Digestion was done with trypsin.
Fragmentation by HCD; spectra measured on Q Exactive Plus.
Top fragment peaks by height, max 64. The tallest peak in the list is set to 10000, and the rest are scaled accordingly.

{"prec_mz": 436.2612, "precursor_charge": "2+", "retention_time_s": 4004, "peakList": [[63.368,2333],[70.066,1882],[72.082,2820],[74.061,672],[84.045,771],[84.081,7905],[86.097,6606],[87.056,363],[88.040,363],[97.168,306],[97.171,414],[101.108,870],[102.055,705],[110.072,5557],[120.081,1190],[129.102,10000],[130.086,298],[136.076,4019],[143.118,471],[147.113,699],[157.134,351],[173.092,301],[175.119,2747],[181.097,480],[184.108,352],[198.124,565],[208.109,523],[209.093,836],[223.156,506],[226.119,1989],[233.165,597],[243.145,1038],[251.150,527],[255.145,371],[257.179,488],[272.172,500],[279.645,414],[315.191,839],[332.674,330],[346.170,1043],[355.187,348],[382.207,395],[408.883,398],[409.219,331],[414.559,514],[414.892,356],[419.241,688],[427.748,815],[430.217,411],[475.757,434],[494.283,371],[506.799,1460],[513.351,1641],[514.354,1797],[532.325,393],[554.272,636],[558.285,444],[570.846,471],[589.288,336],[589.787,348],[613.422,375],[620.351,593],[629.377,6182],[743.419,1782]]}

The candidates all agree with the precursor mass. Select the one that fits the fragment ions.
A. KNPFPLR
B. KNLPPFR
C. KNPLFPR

C, peptide KNPLFPR. The b and y ion matches total 6 for A, 6 for B and 8 for C.

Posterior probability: 0.99
What each peak is: 70.066 (immonium P) | 84.081 (immonium K-17) | 86.097 (immonium L/I) | 87.056 (immonium N) | 101.108 (a1) | 120.081 (immonium F) | 175.119 (y1) | 226.119 (b2-17) | 243.145 (b2) | 255.145 (y2-17) | 272.172 (y2) | 315.191 (y5^2) | 419.241 (y3) | 427.748 (precursor-17^2) | 532.325 (y4) | 629.377 (y5) | 743.419 (y6)